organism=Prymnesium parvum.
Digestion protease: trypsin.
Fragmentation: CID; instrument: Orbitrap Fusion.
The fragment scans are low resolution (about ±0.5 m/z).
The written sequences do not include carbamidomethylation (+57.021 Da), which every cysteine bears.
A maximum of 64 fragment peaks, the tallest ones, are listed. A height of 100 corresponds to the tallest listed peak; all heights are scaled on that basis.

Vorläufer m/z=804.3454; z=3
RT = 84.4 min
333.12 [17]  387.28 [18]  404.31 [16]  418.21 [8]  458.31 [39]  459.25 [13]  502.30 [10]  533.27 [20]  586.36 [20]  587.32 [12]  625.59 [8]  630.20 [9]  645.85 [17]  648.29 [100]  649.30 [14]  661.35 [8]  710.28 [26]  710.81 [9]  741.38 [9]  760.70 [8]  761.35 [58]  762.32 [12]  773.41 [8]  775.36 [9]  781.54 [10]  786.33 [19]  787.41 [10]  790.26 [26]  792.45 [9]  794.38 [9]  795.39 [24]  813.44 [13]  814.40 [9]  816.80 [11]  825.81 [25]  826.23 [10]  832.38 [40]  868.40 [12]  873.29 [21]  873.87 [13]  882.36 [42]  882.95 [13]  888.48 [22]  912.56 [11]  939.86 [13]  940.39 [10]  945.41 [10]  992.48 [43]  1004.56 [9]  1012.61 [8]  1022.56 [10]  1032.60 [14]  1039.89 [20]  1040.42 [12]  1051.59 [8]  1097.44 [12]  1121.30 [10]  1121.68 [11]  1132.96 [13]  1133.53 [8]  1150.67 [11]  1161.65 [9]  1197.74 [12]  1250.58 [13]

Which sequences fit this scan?
SRLEECLGSEEECAIDEADAK [0.99]

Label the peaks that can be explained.
- y6, 648.29
- y7, 761.35
- y9, 992.48
- b15++, 882.36
- y8, 832.38
- a4, 458.31
- b13++, 790.26
- b12++, 710.28
- b14++, 825.81
- b7, 888.48
- b18++, 1039.89
- y5, 533.27
- y3, 333.12
- b11++, 645.85
- y4, 404.31
- y6 M+1, 649.30
- b9, 1032.60
- b16++, 939.86
- y11, 1250.58
- b20++, 1132.96
- b19++, 1097.44
- b8, 945.41
- b6, 775.36
- b10, 1161.65
- b17++, 1004.56

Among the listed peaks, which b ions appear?
b6, b7, b8, b9, b10, b11, b12, b13, b14, b15, b16, b17, b18, b19 and b20.

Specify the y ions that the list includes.
y3, y4, y5, y6, y7, y8, y9 and y11.